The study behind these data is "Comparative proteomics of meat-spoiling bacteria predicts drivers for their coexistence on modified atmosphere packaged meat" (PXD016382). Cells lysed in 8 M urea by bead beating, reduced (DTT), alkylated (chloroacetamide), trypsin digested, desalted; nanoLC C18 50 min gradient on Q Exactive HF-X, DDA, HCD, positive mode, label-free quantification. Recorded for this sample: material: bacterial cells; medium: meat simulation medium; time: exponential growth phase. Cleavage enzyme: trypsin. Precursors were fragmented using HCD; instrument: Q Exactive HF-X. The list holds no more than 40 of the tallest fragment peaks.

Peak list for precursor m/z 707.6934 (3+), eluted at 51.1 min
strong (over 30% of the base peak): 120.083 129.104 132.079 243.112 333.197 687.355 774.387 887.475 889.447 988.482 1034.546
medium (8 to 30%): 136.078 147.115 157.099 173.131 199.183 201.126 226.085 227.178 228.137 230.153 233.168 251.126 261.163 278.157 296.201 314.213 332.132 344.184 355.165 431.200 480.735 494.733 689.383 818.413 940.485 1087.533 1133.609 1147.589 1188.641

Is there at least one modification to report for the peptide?
Nope.

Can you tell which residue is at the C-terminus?
K, that is, lysine.

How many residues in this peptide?
18 residues in total.

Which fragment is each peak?
147.115: y1 +K; 333.197: y2 +W; 687.355: y5 +PEQ; 344.184: y5 2+; 774.387: y6 +S; 887.475: y7 +L; 1034.546: y8 +F; 1133.609: y9 +V; 243.112: b2 +NQ; 494.733: b9 2+; 1087.533: b10 +V; 129.104: y1-H2O; 226.085: b2-NH3; 157.099: int(GV); 173.131: int(LS-CO); 201.126: int(LS); 233.168: int(FL-CO); 261.163: int(FL); 355.165: int(PEQ); 120.083: immonium F; 136.078: immonium Y

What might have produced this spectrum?
NQTYSHTGVVFLSPEQWK
Probability: 0.99
Also possible: none

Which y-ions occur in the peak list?
y1, y2, y5, y6, y7, y8 and y9.